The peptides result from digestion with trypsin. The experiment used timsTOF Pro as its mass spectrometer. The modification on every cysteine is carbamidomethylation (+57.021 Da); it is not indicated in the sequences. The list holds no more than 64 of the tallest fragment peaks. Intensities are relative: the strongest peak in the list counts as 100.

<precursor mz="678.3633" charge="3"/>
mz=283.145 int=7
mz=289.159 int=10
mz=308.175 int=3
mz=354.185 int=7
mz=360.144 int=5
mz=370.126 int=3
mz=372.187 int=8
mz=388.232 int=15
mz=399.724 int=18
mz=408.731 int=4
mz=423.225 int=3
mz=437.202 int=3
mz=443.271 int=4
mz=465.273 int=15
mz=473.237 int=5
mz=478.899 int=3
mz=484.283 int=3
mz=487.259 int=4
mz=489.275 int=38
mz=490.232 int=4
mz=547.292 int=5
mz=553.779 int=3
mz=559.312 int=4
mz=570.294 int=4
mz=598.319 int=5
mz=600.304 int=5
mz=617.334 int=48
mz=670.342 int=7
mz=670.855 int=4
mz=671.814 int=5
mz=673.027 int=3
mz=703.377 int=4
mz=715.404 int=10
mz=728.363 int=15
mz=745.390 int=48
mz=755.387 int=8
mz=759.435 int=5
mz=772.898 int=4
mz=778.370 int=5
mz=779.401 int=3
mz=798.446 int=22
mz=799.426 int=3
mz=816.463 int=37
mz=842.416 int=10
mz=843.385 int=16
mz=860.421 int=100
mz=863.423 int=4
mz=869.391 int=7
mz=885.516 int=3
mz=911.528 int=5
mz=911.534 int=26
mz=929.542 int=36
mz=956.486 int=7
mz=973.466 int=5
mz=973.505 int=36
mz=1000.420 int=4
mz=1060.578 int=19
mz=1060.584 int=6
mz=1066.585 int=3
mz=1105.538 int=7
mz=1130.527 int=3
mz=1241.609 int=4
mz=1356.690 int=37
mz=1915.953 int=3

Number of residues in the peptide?
Peptide length = 18 residues.

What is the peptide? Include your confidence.
IGFKPTATLMIDQQTVNR, 0.99

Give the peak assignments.
289.159 = y2; 388.232 = y3; 399.724 = b8-H2O²⁺; 408.731 = b8²⁺; 465.273 = b9²⁺; 473.237 = internal LMID; 487.259 = y8²⁺; 489.275 = y4; 600.304 = y5-NH3; 617.334 = y5; 715.404 = b7; 728.363 = y6-NH3; 745.390 = y6; 772.898 = b14²⁺; 798.446 = b8-H2O; 799.426 = b8-NH3; 816.463 = b8; 842.416 = y7-H2O; 843.385 = y7-NH3; 860.421 = y7; 911.534 = b9-H2O; 929.542 = b9; 956.486 = y8-NH3; 973.505 = y8; 1060.584 = b10